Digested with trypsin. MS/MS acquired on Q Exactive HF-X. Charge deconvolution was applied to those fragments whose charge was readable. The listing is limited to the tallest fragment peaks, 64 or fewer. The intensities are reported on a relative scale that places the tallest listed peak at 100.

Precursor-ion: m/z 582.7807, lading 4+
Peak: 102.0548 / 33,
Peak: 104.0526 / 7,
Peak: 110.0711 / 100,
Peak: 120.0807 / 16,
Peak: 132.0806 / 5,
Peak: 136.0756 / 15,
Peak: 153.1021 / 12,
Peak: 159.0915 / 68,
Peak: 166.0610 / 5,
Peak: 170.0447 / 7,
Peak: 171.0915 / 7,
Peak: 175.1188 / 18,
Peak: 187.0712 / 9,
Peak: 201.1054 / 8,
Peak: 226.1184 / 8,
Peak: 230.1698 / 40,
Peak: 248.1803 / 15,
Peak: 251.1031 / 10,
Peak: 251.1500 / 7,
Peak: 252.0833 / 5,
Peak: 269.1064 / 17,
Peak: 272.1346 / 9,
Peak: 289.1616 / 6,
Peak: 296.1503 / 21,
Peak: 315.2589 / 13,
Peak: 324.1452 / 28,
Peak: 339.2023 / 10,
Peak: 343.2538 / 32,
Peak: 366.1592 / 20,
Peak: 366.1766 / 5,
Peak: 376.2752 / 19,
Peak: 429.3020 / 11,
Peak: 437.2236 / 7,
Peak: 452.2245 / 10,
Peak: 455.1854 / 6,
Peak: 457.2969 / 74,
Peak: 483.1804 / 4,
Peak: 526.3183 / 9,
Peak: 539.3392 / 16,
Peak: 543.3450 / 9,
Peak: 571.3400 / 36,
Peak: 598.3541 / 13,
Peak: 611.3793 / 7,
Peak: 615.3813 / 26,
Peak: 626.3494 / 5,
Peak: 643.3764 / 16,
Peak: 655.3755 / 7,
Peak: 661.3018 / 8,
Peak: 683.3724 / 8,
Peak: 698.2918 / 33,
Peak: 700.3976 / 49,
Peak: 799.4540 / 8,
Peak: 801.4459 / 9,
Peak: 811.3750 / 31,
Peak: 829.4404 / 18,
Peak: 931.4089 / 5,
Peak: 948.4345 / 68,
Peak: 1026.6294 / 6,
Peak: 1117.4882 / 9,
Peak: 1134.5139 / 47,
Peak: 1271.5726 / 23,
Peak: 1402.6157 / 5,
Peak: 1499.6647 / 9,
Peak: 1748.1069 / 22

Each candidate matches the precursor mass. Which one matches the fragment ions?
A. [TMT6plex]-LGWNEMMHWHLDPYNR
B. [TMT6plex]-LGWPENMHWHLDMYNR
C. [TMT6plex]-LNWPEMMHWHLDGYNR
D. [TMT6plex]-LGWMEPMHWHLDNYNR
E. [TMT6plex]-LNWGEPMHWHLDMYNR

E

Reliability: 99%
Identified fragments: imm. E 102.0548 | imm. M 104.0526 | imm. H 110.0711 | imm. Y 136.0756 | imm. W 159.0915 | y1 175.1188 | int(GE) 187.0712 | whole tag 230.1698 | int(HL) 251.1500 | int(MH) 269.1064 | y2-17 272.1346 | y2 289.1616 | int(HW-28) 296.1503 | a1 315.2589 | int(HW) 324.1452 | b1 343.2538 | int(PMH) 366.1592 | int(HLD) 366.1766 | a2 429.3020 | y3 452.2245 | int(MHW) 455.1854 | b2 457.2969 | a3 615.3813 | b3-17 626.3494 | b3 643.3764 | b4-17 683.3724 | y5 698.2918 | b4 700.3976 | a5 801.4459 | y6 811.3750 | b5 829.4404 | y7-17 931.4089 | y7 948.4345 | y8-17 1117.4882 | y8 1134.5139 | y9 1271.5726 | y10 1402.6157 | y11 1499.6647